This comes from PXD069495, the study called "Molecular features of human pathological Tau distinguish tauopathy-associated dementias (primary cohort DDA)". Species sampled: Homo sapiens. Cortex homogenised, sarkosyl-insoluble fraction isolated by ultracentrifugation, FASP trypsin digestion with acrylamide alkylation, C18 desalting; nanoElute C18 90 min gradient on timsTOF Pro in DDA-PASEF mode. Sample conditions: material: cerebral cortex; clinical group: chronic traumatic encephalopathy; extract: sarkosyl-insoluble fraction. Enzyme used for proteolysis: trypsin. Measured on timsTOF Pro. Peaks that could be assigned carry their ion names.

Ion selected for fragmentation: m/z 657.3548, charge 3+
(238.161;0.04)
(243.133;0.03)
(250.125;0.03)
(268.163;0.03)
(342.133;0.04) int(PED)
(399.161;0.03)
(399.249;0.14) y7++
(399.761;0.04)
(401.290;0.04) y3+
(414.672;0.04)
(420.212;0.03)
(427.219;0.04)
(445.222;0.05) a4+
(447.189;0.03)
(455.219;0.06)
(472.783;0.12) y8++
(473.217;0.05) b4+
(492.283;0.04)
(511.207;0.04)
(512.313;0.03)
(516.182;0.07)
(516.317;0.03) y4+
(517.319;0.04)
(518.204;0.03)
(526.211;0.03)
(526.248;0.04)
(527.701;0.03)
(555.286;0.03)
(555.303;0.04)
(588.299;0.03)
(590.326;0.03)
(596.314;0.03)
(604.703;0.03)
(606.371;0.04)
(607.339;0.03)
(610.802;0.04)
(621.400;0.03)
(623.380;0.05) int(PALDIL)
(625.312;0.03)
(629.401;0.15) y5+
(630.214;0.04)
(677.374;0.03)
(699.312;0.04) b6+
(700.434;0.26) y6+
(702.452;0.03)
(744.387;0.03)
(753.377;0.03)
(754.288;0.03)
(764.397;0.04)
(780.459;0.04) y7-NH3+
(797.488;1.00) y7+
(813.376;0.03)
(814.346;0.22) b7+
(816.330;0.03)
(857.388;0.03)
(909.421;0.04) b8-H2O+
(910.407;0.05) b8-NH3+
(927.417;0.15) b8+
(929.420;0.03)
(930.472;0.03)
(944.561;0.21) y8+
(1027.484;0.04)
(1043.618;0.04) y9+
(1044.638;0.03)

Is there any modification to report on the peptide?
Yes, the peptide carries propionamide on C4.

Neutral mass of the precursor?
Neutral mass = 3 × (m/z − 1.00728) = 1969.043 Da.

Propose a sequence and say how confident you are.
AINC[Propionamide]PEDIVFPALDILR
Confidence: confident